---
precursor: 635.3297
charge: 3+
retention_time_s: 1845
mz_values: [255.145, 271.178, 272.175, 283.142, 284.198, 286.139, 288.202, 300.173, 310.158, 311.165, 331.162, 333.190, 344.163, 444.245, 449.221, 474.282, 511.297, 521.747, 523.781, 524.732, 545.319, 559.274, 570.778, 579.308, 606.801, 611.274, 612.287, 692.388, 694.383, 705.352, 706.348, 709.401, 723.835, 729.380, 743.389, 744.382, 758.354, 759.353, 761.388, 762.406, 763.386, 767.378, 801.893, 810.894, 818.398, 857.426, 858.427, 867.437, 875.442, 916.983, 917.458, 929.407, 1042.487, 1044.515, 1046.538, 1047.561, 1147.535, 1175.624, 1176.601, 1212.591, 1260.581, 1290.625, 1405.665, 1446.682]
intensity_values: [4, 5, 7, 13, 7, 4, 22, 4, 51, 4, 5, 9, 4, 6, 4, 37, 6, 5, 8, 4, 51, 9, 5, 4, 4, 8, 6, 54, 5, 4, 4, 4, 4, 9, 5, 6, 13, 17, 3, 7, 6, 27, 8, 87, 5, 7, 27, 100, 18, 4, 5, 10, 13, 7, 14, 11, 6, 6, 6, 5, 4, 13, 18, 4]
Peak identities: y2-NH3 = 271.18; b3 = 284.20; y2 = 288.20; int SKD = 331.16; int ISKD = 444.25; y3 = 474.28; y6²⁺ = 523.78; y4 = 545.32; y7-H2O²⁺ = 579.31; b9²⁺ = 606.80; y5 = 692.39; b7 = 729.38; y10²⁺ = 767.38; y11-H2O²⁺ = 801.89; y11²⁺ = 810.89; b8 = 858.43; y12²⁺ = 867.44; y13²⁺ = 916.98; y7 = 1175.62; b9 = 1212.59; y8 = 1290.63; y9 = 1405.67
Call: AVISKDDEK(bio)FAWLR (strong, 90%)
Modified residues: biotinylation on K9 | Chemical formula: C87H134N22O24S | Mass error: +0.6 ppm | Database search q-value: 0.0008 | Order taken from the database: L13-R14

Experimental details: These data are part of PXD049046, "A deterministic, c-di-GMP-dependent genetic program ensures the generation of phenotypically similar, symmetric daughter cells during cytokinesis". Organism of origin: Myxococcus xanthus. Experimental condition: material: cells; treatment: biotin 100 µM and cephalexin 35 µg/ml; time: 4 h; medium: 1% CTT liquid medium; extract: streptavidin enrichment of biotinylated proteins, on-bead tryptic digest. Proteins were proteolysed with trypsin. Spectra were recorded on Orbitrap Exploris 480 using HCD fragmentation.